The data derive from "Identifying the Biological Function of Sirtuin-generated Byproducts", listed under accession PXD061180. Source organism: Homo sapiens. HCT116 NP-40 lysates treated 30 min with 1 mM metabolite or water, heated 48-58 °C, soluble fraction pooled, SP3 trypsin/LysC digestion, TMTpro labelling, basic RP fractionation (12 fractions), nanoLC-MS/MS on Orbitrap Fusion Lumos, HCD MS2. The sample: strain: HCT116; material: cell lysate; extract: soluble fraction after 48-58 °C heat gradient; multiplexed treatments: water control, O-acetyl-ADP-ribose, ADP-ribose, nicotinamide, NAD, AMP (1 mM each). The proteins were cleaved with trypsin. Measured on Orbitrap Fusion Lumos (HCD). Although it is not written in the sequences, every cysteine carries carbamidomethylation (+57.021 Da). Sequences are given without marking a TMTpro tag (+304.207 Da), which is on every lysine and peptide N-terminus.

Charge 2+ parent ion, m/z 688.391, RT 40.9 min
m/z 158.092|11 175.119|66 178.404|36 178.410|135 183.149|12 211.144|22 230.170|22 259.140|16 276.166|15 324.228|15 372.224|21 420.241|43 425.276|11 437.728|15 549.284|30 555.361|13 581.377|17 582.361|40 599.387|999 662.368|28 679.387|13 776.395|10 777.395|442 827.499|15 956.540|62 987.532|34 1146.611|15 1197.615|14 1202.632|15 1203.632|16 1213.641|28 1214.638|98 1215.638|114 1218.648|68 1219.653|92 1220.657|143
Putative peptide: DELDPLLTR
Probability correct: 99%
Mods: only the fixed ones | Molecular formula: C54[13C]7H103N13[15N]2O20 | Matched intensity: 70% | Backbone bonds with an ion: 7 of 8 | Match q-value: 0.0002 | Protein's organism: Homo sapiens | Observed mass: 1374.767 Da
Fragment matches: y1-NH3 (158.092), y1 (175.119), int. PL-CO (183.149), int. PL (211.144), y2-NH3 (259.140), y2 (276.166), int. PLL (324.228), y3-NH3 (372.224), b1 (420.241), int. PLLT (425.276), b2 (549.284), y5-H2O (581.377), y5-NH3 (582.361), y5 (599.387), b3 (662.368), precursor-H2O^2+ (679.387), b4 (777.395), y7 (827.499), y8 (956.540), b6 (987.532)